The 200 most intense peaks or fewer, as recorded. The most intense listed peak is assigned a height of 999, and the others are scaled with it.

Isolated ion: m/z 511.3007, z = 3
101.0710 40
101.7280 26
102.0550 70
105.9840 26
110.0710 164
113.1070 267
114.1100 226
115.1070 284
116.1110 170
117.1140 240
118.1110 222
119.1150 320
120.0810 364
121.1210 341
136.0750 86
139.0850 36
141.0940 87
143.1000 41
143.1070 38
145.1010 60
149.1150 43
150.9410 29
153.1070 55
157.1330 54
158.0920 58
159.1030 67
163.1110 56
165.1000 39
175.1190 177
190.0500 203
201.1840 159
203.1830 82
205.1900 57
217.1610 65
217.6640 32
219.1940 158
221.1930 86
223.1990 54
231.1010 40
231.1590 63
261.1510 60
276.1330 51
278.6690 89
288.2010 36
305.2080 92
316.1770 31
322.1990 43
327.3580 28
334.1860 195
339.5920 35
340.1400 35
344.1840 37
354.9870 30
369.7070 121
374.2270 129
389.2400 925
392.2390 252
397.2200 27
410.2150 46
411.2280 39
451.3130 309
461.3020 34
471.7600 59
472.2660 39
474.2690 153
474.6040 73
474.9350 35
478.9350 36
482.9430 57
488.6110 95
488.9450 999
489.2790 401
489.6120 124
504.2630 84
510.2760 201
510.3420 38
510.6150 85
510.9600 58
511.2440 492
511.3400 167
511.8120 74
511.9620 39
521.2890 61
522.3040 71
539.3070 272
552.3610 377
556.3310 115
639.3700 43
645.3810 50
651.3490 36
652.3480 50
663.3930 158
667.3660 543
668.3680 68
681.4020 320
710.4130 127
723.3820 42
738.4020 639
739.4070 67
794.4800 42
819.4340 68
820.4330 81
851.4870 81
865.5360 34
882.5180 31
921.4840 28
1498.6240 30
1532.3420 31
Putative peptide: [iTRAQ8plex]-SFQAIETK[iTRAQ8plex]
ID confidence: almost certain, 99%
Also possible: none
Modifications: an iTRAQ 8-plex tag on the N-terminus and an iTRAQ 8-plex tag on K8
Molecular formula: C55[13C]14H114N16[15N]2O20
Precursor mass error: -4.2 ppm
Matched intensity: 39%
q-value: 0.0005
Protein match: Receptor expression-enhancing protein (PTTT1_LOCUS26660, A0A8J9TNQ9)
Neutral mass: 1530.880 Da
Ion assignments:
738.4020: b4
667.3660: b3
552.3610: y2
121.1210: reporter ion
119.1150: reporter ion
681.4020: y3
451.3130: y1
115.1070: reporter ion
539.3070: b2
113.1070: reporter ion
392.2390: b1
117.1140: reporter ion
114.1100: reporter ion
118.1110: reporter ion
116.1110: reporter ion
663.3930: y3-H2O
305.2080: tag ion
851.4870: b5
102.0550: imm. E
668.3680: b3 iso1
739.4070: b4 iso1
276.1330: int(FQ)
639.3700: a3
794.4800: y4
101.0710: imm. Q

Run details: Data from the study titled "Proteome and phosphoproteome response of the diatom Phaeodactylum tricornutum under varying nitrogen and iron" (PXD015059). The sample derives from Phaeodactylum tricornutum. Recorded for this sample: material: cells. Cleaved with trypsin. Instrument: LTQ Orbitrap Velos.